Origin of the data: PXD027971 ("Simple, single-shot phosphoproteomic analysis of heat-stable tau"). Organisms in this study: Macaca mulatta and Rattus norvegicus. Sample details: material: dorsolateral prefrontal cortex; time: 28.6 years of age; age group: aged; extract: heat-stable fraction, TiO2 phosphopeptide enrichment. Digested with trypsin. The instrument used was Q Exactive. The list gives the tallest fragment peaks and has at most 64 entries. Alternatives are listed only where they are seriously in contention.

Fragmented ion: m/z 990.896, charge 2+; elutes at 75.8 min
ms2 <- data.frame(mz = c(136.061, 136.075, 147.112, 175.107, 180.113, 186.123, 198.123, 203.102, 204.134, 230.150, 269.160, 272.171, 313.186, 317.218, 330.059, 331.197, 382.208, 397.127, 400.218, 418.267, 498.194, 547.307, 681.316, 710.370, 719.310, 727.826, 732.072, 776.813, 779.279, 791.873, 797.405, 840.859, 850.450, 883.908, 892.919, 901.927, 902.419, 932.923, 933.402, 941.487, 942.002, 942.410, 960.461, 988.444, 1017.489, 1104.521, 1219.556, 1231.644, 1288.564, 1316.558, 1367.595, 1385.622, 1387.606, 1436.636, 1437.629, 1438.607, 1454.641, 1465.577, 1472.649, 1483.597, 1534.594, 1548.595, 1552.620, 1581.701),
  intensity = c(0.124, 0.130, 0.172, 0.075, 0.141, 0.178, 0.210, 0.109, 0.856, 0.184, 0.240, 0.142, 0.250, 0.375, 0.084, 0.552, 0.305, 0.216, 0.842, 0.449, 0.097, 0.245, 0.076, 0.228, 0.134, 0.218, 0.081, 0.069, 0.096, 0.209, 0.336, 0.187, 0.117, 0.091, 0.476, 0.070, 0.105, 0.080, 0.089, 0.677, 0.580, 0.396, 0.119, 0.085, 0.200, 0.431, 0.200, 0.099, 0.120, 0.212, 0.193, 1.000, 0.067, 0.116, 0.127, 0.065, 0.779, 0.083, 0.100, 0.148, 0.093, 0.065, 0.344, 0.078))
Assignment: TTKS[+79.9663]PS[+79.9663]DSGYSYETIGK (confidence 0.99)
Modified residues: phosphorylation on S4 and phosphorylation on S6
Elemental formula: C78H123N19O37P2
Calculated monoisotopic mass: 1979.7803 Da
Bond coverage: 14 of 16
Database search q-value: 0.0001
Measured neutral mass: 1979.777 Da
Residues whose order the peaks leave open: P5-S6
Assignments: 1385.622 is y13-H3PO4, 204.134 is y2, 400.218 is b4-H3PO4, 331.197 is b3, 418.267 is y4, 1104.521 is y10, 317.218 is y3, 1552.620 is y14-H3PO4, 797.405 is y7, 313.186 is b3-H2O, 547.307 is y5, 710.370 is y6, 1219.556 is y11, 1017.489 is y9, 840.859 is y15-H3PO4(2+), 230.150 is internal TK, 186.123 is y2-H2O, 147.112 is y1, 1483.597 is y13, 136.075 is immonium Y, 1288.564 is y12-H3PO4, 960.461 is y8, 203.102 is b2, 498.194 is b4, 175.107 is a2, 776.813 is y14-H3PO4(2+)